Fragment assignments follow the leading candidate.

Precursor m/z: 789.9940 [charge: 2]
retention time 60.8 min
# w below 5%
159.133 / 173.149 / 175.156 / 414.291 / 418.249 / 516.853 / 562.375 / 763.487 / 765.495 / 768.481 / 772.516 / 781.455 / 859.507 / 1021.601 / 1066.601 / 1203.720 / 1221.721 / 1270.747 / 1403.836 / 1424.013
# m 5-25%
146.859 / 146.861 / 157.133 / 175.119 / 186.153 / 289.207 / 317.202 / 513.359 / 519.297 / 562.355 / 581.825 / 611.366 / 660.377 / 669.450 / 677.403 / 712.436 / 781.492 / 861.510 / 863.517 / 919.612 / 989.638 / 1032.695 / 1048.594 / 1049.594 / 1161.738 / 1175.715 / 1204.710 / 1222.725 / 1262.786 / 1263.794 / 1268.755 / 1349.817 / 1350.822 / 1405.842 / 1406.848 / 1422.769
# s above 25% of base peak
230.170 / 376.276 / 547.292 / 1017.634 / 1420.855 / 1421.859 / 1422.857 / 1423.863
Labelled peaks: y1 (376.276) | y2 (562.355) | y3 (919.612) | y4 (1032.695) | y4++ (516.853) | y5 (1161.738) | y6 (1262.786) | b1 (317.202) | b2 (418.249) | b3 (547.292) | b4 (660.377) | b5 (1017.634) | b6 (1203.720) | a1 (289.207) | a3 (519.297) | a5 (989.638) | a6 (1175.715) | tag ion (230.170) | y6 13C (1263.794)
Putative IDs:
1. [+229.1629]-STEIK[+229.1629]WK[+229.1629] (confident)
Mods: a TMT 6/10/11-plex tag on the N-terminus, a TMT 6/10/11-plex tag on K5 and a TMT 6/10/11-plex tag on K7; Molecular formula: C65[13C]12H126N13[15N]3O18; Calculated monoisotopic mass: 1577.9750 Da; Mass error: -1.0 ppm; Explained intensity: 41%; Cleavages seen: 6 of 6; Order not fixed by the main ion series: none

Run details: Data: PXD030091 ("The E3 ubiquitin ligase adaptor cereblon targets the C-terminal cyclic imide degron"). The study's record names Homo sapiens and Bos taurus. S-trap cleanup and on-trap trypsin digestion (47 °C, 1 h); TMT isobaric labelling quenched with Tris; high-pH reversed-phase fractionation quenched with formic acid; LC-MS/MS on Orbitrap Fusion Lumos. Protein digestion was performed with trypsin. Mass spectrometer: Orbitrap Fusion Lumos. Fragmentation method: HCD.